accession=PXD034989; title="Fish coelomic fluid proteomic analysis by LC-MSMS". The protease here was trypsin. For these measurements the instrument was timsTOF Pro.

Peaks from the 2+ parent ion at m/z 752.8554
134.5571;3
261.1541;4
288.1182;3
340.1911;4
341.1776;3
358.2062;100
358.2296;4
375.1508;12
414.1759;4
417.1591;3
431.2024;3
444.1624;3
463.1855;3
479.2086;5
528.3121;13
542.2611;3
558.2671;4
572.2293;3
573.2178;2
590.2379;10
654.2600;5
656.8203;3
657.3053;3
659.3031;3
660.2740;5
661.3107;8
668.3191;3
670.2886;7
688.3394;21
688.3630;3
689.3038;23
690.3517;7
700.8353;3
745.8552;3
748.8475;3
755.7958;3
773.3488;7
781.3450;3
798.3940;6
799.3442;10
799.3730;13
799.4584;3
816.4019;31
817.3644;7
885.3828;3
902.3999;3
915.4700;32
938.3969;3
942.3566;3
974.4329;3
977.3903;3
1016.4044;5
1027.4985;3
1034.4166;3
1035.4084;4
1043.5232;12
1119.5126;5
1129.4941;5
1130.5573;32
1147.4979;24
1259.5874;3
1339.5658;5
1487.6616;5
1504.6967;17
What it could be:
* SSAESQVQC[Carbamidomethyl]GIPNK (secure, 99%)
Theoretical neutral mass: 1503.6988 Da; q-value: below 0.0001
Peak labels:
261.1541,y2+ +NK
358.2062,y3+ +P
528.3121,y5+ +GI
688.3394,y6+ +C[Carbamidomethyl]
816.4019,y7+ +Q
915.4700,y8+ +V
1043.5232,y9+ +Q
1130.5573,y10+ +S
1259.5874,y11+ +E
375.1508,b4+
590.2379,b6+ +SQ
689.3038,b7+ +V
817.3644,b8+ +Q
977.3903,b9+ +C[Carbamidomethyl]
1034.4166,b10+ +G
1147.4979,b11+ +I
341.1776,y3-NH3+
799.3730,y7-NH3+
656.8203,y12-H2O++
657.3053,y12-NH3++
572.2293,b6-H2O+
573.2178,b6-NH3+
799.3442,b8-H2O+
1016.4044,b10-H2O+
1129.4941,b11-H2O+
661.3107,a7+
1504.6967,precursor+
288.1182,int. SAE